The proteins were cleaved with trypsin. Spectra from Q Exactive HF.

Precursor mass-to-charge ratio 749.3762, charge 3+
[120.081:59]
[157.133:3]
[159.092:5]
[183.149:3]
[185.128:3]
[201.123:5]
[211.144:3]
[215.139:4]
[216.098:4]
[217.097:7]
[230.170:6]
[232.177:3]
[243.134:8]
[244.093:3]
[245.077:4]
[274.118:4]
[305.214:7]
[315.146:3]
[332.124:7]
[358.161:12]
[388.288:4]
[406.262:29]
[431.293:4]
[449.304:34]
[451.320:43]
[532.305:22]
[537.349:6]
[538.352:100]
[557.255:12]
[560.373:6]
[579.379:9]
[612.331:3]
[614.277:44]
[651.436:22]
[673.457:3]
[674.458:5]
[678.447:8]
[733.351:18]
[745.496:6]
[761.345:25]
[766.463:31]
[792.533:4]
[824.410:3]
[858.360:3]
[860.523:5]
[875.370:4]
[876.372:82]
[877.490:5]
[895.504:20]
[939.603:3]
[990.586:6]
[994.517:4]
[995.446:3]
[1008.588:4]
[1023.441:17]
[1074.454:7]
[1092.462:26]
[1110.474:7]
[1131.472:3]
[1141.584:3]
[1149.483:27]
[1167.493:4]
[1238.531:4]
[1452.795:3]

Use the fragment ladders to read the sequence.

From precursor m/z 749.3762 and charge 3+, the neutral mass comes to 2245.107 Da.

The y ladder begins at 19.018 (water plus a proton) and is read from the C-terminus:
y1 451.320: +432.302 = K(+304.21)
y2 538.352: +87.032 = S
y3 651.436: +113.084 = L/I
y4 766.463: +115.027 = D
y5 895.504: +129.041 = E
y6 1008.588: +113.084 = L/I
Beyond the last y ion, up to the whole peptide (MH+): 1237.53 = an unresolved gap

Start at 1.007 (a proton) and follow the b series from the N-terminus:
b1 406.262: +405.255 = T with the terminal +304.21
b2 557.255: +150.993 = C(+47.98)
b3 614.277: +57.022 = G
b4 761.345: +147.068 = F
b5 876.372: +115.027 = D
b6 1023.441: +147.069 = F
b7 1110.474: +87.033 = S
b8 1167.493: +57.019 = G
b9 1238.531: +71.038 = A

Result: (+304.21)-TC(+47.98)GFDFSGALEDISK(+304.21), 2245.107 Da (calculated). The ladders do not distinguish L from I.

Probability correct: 90%
Assigned peaks:
| m/z | ion |
|---|---|
| 120.081 | imm(F) |
| 157.133 | internal AL-CO |
| 185.128 | internal AL |
| 201.123 | internal IS |
| 215.139 | internal LE-CO |
| 216.098 | internal SGA |
| 243.134 | internal LE |
| 245.077 | internal ED |
| 305.214 | whole tag |
| 358.161 | internal LED |
| 406.262 | b1 |
| 451.320 | y1 |
| 538.352 | y2 |
| 557.255 | b2 |
| 614.277 | b3 |
| 651.436 | y3 |
| 733.351 | a4 |
| 761.345 | b4 |
| 766.463 | y4 |
| 858.360 | b5-H2O |
| 876.372 | b5 |
| 877.490 | y5-H2O |
| 895.504 | y5 |
| 990.586 | y6-H2O |
| 995.446 | a6 |
| 1008.588 | y6 |
| 1023.441 | b6 |
| 1092.462 | b7-H2O |
| 1110.474 | b7 |
| 1149.483 | b8-H2O |
| 1167.493 | b8 |
| 1238.531 | b9 |